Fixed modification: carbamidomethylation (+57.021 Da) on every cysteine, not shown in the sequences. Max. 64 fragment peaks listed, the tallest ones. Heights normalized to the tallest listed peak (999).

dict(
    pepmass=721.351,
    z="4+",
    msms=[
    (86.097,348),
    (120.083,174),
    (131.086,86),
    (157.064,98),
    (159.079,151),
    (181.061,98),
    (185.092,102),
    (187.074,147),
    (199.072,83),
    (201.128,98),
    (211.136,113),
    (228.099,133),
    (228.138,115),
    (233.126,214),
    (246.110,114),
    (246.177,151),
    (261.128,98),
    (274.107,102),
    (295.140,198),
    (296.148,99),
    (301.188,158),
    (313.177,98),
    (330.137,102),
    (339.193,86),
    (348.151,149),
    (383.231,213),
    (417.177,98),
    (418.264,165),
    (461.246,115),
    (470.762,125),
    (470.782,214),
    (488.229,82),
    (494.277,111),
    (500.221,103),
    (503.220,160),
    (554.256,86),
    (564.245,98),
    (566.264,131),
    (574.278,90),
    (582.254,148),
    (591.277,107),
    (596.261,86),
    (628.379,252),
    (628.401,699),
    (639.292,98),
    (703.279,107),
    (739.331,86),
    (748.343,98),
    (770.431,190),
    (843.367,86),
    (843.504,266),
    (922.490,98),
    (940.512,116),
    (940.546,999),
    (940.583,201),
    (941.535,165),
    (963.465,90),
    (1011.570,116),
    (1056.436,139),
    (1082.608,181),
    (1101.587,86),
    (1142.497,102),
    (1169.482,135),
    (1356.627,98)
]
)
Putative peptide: SALPYSSFSSDQGLGESSAAPSQPITAVK
Certainty: 90%
Modifications: none; Chemical formula: C125H196N32O46; Calculated mass: 2881.3981 Da; Explained intensity: 43%; From protein: YLP motif-containing protein 1 (YLPM1, P49750); Taxon: Homo sapiens; Order not fixed by the main ion series: S1-A2, L3-D11, Q12-S18, S22-Q23, P24-I25, T26-A27, V28-K29
Ions assigned: y2 +VK at 246.177; y4 +TA at 418.264; y6 +PI at 628.401; y8 +SQ at 843.504; y9 +P at 940.546; y9++ at 470.782; y10 +A at 1011.570; y11 +A at 1082.608; b2 +SA at 159.079; b11 at 1142.497; y20-NH3++ at 963.465; internal-SSA-H2O at 228.099; internal-SSA at 246.110; internal-PITA at 383.231; internal-PYSSF at 582.254; L/I immonium at 86.097; F immonium at 120.083

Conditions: Sample origin: Homo sapiens. Sample conditions: material: induced pluripotent stem cells; strain: 32R1-P32. The proteins underwent trypsin digestion. Measured on TripleTOF 5600.